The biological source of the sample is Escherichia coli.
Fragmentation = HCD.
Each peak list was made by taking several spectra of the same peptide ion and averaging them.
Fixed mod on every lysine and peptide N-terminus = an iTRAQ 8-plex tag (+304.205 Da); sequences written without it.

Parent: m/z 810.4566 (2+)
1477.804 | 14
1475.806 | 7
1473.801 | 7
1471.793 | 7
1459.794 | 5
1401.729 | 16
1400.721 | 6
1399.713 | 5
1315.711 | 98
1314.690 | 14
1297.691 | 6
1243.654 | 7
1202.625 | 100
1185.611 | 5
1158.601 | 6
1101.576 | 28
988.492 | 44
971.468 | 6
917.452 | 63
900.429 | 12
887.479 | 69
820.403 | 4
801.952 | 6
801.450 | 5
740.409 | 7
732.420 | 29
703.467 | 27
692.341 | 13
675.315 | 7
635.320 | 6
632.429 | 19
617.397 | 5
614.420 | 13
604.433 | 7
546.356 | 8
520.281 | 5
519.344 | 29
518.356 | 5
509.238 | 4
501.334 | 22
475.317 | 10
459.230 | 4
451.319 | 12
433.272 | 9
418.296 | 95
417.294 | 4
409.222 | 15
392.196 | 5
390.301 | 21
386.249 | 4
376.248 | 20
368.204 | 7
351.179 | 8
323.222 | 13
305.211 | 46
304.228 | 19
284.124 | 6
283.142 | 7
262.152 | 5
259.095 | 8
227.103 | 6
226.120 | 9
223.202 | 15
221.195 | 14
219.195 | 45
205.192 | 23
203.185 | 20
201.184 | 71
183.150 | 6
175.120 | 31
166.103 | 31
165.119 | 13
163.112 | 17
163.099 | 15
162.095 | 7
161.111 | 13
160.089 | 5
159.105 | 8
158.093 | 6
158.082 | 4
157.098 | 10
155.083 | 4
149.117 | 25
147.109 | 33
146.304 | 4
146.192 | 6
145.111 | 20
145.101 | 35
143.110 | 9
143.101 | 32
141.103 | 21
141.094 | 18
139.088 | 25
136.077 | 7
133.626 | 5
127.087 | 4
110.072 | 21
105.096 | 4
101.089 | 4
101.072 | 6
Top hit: ITIAPQGPEFSR
Posterior probability: 99%
Theoretical neutral mass: 1618.8986 Da
Cleavages seen: 10 of 11
Order not shown by the fragments: P8-E9
Fragment annotation: Imm-Q (101.072); y1-NH3 (158.093); y1 (175.120); y2 (262.152); int PQG (283.142); int GPE (284.124); cleaved tag (305.211); a1 (390.301); y3-NH3 (392.196); y3 (409.222); b1 (418.296); y8++ (459.230); b2-H2O (501.334); int PQGPE (509.238); b2 (519.344); a3 (604.433); b3-H2O (614.420); b3 (632.429); y5 (635.320); y6-NH3 (675.315); y6 (692.341); b4 (703.467); precursor-H2O++ (801.450); precursor-NH3++ (801.952); y7 (820.403); y8-NH3 (900.429); y8 (917.452); y9-NH3 (971.468); y9 (988.492); y10 (1101.576); y11 (1202.625)